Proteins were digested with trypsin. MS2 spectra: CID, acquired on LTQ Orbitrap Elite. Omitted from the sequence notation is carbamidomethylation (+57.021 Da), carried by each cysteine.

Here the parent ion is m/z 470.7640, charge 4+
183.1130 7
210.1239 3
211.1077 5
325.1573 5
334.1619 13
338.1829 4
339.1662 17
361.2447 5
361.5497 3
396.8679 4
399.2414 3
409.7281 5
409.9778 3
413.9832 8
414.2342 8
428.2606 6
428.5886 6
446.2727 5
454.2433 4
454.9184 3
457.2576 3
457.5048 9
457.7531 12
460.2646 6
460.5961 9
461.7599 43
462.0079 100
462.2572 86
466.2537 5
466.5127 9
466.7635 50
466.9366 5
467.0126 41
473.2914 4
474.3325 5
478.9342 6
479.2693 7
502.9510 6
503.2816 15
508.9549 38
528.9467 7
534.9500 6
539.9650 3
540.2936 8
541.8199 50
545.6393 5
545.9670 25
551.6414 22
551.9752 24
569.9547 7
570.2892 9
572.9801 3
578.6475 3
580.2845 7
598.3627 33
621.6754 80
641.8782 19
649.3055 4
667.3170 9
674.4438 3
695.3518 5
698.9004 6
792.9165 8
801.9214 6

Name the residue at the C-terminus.
Lysine, i.e. K.

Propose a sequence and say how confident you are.
QVQQNSLHRDSLLTLK
Reliability: 0.99

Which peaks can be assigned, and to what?
b2-H2O = 210.1239, b2-NH3 = 211.1077, b3-H2O = 338.1829, b3-NH3 = 339.1662, y3 = 361.2447, y9^3 = 361.5497, y10^3 = 399.2414, y14^4 = 413.9832, y14^4 M+1 = 414.2342, p-NH3^4 = 466.5127, y8^2 = 473.2914, y4 = 474.3325, y13^3 = 508.9549, y9^2 = 541.8199, y14^3 = 551.6414, y14^3 M+1 = 551.9752, b15^3 = 578.6475, b5-H2O = 580.2845, y10^2 = 598.3627, y11^2 = 641.8782, b6-H2O = 667.3170, y6 = 674.4438, b12-NH3^2 = 695.3518, y12^2 = 698.9004, b14-H2O^2 = 801.9214